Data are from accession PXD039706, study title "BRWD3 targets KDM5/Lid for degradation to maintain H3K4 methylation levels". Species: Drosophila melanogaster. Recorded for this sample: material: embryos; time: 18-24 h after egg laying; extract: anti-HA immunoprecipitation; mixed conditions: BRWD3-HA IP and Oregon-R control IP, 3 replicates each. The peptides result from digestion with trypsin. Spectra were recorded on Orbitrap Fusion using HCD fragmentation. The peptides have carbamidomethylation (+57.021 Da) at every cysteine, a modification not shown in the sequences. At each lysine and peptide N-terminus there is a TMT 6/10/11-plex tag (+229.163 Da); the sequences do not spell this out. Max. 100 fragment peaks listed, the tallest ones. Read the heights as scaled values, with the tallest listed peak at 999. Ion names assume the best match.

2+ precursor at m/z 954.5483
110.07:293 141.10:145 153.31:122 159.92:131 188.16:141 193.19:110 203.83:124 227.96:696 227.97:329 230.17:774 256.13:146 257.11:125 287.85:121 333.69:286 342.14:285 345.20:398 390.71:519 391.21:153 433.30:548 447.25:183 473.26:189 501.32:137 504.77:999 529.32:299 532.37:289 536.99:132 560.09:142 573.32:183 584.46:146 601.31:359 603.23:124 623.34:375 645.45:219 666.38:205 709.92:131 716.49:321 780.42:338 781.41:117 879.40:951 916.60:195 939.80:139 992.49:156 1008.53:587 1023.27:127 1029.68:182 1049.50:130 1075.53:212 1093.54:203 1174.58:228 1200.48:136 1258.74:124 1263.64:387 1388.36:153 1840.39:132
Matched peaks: 230.17 (cleaved tag), 345.20 (b1), 433.30 (y2), 473.26 (b3), 532.37 (y3), 573.32 (a4), 601.31 (b4), 645.45 (y4), 716.49 (y5), 879.40 (b6), 916.60 (y7), 992.49 (b7), 1029.68 (y8), 1075.53 (b8-18), 1093.54 (b8), 1174.58 (b9-18), 1263.64 (b10)
Proposed peptides:
1. DAGQYDITVAIVGK: 0.99
Mods: only the fixed ones
Precursor error: +2.7 ppm
Intensity explained: 40%
Backbone bonds with an ion: 10 of 13
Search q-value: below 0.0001
Protein's organism: Drosophila melanogaster
Order not shown by the fragments: A2-G3, Y5-D6, G13-K14